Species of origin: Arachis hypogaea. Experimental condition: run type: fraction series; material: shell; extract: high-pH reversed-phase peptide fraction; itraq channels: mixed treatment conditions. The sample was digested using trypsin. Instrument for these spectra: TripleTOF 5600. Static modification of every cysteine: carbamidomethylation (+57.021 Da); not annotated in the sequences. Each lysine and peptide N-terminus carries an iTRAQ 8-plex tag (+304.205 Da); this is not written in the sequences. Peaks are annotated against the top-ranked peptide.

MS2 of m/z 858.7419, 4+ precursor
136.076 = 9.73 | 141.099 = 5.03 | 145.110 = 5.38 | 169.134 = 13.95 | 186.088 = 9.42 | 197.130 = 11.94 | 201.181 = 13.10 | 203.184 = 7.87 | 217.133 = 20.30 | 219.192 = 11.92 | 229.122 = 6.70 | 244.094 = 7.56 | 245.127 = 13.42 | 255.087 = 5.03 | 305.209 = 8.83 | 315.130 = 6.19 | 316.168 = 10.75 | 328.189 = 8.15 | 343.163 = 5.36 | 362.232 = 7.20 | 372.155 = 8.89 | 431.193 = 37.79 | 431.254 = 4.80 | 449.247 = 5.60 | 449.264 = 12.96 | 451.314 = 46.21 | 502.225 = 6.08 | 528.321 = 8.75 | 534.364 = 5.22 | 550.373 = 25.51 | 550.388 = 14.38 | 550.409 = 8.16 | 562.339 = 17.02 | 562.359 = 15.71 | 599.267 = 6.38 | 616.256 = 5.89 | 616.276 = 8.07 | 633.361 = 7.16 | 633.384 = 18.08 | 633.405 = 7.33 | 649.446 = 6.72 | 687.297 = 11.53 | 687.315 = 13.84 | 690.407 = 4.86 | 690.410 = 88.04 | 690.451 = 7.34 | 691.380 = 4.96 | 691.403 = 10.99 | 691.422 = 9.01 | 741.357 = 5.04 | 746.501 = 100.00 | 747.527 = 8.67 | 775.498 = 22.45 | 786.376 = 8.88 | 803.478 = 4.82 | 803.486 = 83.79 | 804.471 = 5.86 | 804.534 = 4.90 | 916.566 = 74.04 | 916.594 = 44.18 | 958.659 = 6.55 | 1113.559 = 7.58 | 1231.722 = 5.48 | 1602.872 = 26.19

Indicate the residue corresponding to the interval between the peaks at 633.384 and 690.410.
gap=57.026; residue=glycine (G); residue mass=57.021

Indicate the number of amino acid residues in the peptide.
Peptide length = 28 residues.

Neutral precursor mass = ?
Applying (m/z − 1.00728) × 4 yields 3430.938 Da.

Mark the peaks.
m/z 186.088: int. AN
m/z 217.133: int. PF-CO
m/z 244.094: int. NE
m/z 245.127: int. PF
m/z 305.209: tag ion
m/z 315.130: int. ANE
m/z 362.232: b1
m/z 431.193: int. PFAD
m/z 431.254: b2-H2O
m/z 449.264: b2
m/z 451.314: y1
m/z 502.225: int. PFADA
m/z 534.364: a3
m/z 550.388: y2
m/z 562.359: b3
m/z 633.384: b4
m/z 649.446: y3
m/z 690.410: b5
m/z 746.501: y4
m/z 775.498: a6
m/z 803.486: b6
m/z 916.566: b7
m/z 958.659: y6
m/z 1231.722: b10
m/z 1602.872: b14

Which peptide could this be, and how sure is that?
GSLAGLLPFADANAVVLDMANEVLPVVK
Match confidence: secure, 99%